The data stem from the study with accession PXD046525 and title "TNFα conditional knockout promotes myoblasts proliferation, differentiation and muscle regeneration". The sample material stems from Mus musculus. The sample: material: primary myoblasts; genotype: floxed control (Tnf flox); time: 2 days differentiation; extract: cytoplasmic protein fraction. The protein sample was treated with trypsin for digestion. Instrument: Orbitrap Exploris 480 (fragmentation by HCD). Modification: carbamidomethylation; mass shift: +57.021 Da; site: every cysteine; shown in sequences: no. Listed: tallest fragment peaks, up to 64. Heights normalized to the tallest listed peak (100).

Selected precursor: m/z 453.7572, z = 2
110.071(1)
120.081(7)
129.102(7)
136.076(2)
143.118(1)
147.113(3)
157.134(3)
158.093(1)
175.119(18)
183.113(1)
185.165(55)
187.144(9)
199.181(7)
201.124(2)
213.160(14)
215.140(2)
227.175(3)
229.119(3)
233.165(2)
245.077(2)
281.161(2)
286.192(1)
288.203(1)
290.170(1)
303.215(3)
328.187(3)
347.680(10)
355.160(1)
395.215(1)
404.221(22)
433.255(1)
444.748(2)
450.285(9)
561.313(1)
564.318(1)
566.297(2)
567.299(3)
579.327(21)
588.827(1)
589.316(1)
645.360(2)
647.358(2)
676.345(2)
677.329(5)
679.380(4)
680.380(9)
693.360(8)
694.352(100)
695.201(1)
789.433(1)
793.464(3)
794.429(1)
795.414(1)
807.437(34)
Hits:
- LVDEKFR, 0.55
- VLDEKFR, 0.25
Two adjacent residues could be the other way round.
Labelled peaks under the best match:
110.071(1) = ?
120.081(7) = imm. F
129.102(7) = ?
136.076(2) = ?
143.118(1) = ?
147.113(3) = ?
157.134(3) = ?
158.093(1) = y1-17
175.119(18) = y1
183.113(1) = ?
185.165(55) = a2
187.144(9) = ?
199.181(7) = ?
201.124(2) = ?
213.160(14) = b2
215.140(2) = ?
227.175(3) = ?
229.119(3) = ?
233.165(2) = ?
245.077(2) = int. DE
281.161(2) = y4-18(2+)
286.192(1) = ?
288.203(1) = ?
290.170(1) = y4(2+)
303.215(3) = ?
328.187(3) = b3
347.680(10) = y5(2+)
355.160(1) = ?
395.215(1) = ?
404.221(22) = ?
433.255(1) = y3-17
444.748(2) = p-18(2+)
450.285(9) = y3
561.313(1) = y4-18
564.318(1) = ?
566.297(2) = ?
567.299(3) = ?
579.327(21) = y4
588.827(1) = ?
589.316(1) = ?
645.360(2) = ?
647.358(2) = ?
676.345(2) = y5-18
677.329(5) = y5-17
679.380(4) = ?
680.380(9) = ?
693.360(8) = ?
694.352(100) = y5
695.201(1) = ?
789.433(1) = ?
793.464(3) = ?
794.429(1) = ?
795.414(1) = ?
807.437(34) = ?